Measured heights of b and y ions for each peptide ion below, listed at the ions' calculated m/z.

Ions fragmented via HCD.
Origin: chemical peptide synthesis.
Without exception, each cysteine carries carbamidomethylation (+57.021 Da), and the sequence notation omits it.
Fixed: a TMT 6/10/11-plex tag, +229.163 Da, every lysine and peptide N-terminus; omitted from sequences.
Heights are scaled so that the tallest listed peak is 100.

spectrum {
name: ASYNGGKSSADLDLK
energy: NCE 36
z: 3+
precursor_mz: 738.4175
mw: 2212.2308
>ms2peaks
[301.207,26] <b1>,
[376.276,48] <y1>,
[388.239,16] <b2>,
[489.360,99] <y2>,
[551.303,11] <b3>,
[568.827,15] <b7++>,
[604.387,17] <y3>,
[612.343,13] <b8++>,
[655.859,13] <b9++>,
[665.346,16] <b4>,
[691.377,9] <b10++>,
[717.471,45] <y4>,
[717.932,3] <y9++>,
[722.367,9] <b5>,
[746.443,5] <y10++>,
[748.891,92] <b11++>,
[774.953,12] <y11++>,
[779.389,5] <b6>,
[805.433,8] <b12++>,
[831.975,13] <y12++>,
[832.498,17] <y5>,
[862.946,100] <b13++>,
[903.535,7] <y6>,
[913.507,13] <y13++>,
[919.488,12] <b14++>,
[957.023,23] <y14++>,
[990.567,10] <y7>,
[1077.599,14] <y8>,
[1496.775,6] <b11>
}

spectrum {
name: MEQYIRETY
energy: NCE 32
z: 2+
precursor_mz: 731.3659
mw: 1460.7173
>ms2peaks
[182.081,17] <y1>,
[283.129,17] <y2>,
[361.211,28] <b1>,
[412.171,2] <y3>,
[490.253,40] <b2>,
[525.784,42] <b6++>,
[568.273,17] <y4>,
[590.305,28] <b7++>,
[618.312,71] <b3>,
[640.829,22] <b8++>,
[681.357,12] <y5>,
[781.375,100] <b4>,
[844.420,13] <y6>,
[894.459,42] <b5>,
[972.479,34] <y7>,
[1101.521,37] <y8>
}

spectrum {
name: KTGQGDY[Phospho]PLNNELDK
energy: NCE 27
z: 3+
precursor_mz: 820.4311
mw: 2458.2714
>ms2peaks
[294.218,8] <b1++>,
[344.742,6] <b2++>,
[373.252,4] <b3++>,
[376.276,50] <y1>,
[437.282,17] <b4++>,
[465.792,8] <b5++>,
[491.303,20] <y2>,
[523.306,100] <b6++>,
[586.330,37] <y8++>,
[587.428,3] <b1>,
[604.387,24] <y3>,
[644.821,66] <b7++>,
[693.347,9] <b8++>,
[707.844,4] <y9++>,
[733.429,15] <y4>,
[745.497,2] <b3>,
[749.889,42] <b9++>,
[806.910,44] <b10++>,
[847.472,22] <y5>,
[863.932,17] <b11++>,
[873.556,4] <b4>,
[928.453,31] <b12++>,
[961.515,21] <y6>,
[984.995,13] <b13++>,
[1042.509,25] <b14++>,
[1045.604,4] <b6>,
[1171.652,17] <y8>,
[1288.634,10] <b7>,
[1414.682,16] <y9>,
[1529.709,4] <y10>
}

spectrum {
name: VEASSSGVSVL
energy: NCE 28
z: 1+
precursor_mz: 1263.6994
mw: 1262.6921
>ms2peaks
[329.239,19] <b1>,
[458.281,30] <b2>,
[529.318,30] <b3>,
[616.350,31] <b4>,
[703.382,28] <b5>,
[790.414,28] <b6>,
[847.436,38] <b7>,
[935.468,2] <y10>,
[946.504,100] <b8>,
[1033.536,55] <b9>,
[1132.605,56] <b10>
}

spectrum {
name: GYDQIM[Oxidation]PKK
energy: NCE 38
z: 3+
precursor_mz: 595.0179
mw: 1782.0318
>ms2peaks
[287.192,11] <b1>,
[376.276,36] <y1>,
[415.797,55] <y3++>,
[450.255,14] <b2>,
[489.315,8] <y4++>,
[545.857,4] <y5++>,
[565.282,100] <b3>,
[609.886,16] <y6++>,
[667.399,2] <y7++>,
[693.341,46] <b4>,
[704.389,5] <b8++>,
[806.425,34] <b5>,
[830.586,30] <y3>,
[953.460,5] <b6>,
[1407.771,8] <b8>
}